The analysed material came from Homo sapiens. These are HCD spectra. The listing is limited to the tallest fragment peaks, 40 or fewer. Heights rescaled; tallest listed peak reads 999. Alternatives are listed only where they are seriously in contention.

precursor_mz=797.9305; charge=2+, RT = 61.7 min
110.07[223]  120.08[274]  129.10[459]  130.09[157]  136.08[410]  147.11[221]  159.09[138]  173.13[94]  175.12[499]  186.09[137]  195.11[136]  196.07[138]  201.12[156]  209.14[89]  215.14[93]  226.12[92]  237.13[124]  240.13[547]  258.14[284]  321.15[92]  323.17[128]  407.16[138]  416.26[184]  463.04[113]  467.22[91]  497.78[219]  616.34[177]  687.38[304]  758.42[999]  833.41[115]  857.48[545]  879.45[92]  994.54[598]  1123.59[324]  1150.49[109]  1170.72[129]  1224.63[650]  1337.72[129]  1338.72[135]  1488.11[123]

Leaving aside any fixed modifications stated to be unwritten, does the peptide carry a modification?
Negative.

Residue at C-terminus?
R, that is, arginine.

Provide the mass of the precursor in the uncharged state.
1593.846 Da, found by subtracting 1.00728 from the m/z and multiplying the difference by 2.

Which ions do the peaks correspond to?
y8 758.42, y12 1224.63, y10 994.54, b3-H2O 240.13, y9 857.48, y1 175.12, y11 1123.59, y7 687.38, b3 258.14, imm(H) 110.07, y10^2+ 497.78, y4 416.26, y6 616.34, int TV 201.12, y13 13C 1338.72, y13 1337.72, int HV 237.13, int TV-CO 173.13, int LT 215.14, int TEHV 467.22, int HV-CO 209.14

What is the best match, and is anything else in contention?
GTVLTEHVAAAELGAR
Certainty: 0.99
Other contenders: n/a

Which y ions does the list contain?
y1, y4, y6, y7, y8, y9, y10, y11, y12 and y13.